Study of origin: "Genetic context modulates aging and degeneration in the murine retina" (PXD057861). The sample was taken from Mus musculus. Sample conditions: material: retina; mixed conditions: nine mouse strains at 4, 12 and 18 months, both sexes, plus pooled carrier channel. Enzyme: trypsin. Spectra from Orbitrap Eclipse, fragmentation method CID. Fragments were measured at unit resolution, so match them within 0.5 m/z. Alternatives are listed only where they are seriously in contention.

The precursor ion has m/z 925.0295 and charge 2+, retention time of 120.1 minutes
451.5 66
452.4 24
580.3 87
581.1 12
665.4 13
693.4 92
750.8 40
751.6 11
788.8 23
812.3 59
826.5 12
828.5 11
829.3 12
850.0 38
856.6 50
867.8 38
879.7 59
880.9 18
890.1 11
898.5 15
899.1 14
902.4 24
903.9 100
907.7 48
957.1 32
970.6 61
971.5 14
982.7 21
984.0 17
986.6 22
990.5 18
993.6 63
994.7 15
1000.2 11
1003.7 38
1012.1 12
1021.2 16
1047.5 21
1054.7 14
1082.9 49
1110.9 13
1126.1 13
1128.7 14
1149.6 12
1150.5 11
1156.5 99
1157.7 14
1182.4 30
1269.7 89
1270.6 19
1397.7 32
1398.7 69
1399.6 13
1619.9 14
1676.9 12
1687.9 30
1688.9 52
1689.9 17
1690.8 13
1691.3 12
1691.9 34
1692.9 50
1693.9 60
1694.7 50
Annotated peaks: 451.5 is y1 +K[TMTpro]; 879.7 is y4 +WLE; 993.6 is y5 +N; 1156.5 is y6 +Y; 1269.7 is y7 +L; 1397.7 is y8 +Q; 856.6 is b4; 970.6 is b5 +N; 1398.7 is b8 +WLE; 665.4 is a3; 828.5 is a4; 580.3 is y2 or b2; 693.4 is y3 or b3; 971.5 is b5 13C; 994.7 is y5 13C; 1157.7 is y6 13C; 1270.6 is y7 13C; 1399.6 is b8 13C
Interpretation: [TMTpro]-FQLYNWLEK[TMTpro]
Certainty: high
Competing matches: none in contention
PTMs: a TMTpro tag on the N-terminus and a TMTpro tag on K9
Chemical formula: C77[13C]14H135N15[15N]4O21
Calculated mass: 1848.0431 Da
Error: +0.7 ppm
Explained intensity: 42%
Taxon: Mus musculus
Neutral mass: 1848.044 Da
Order not shown by the fragments: W6-E8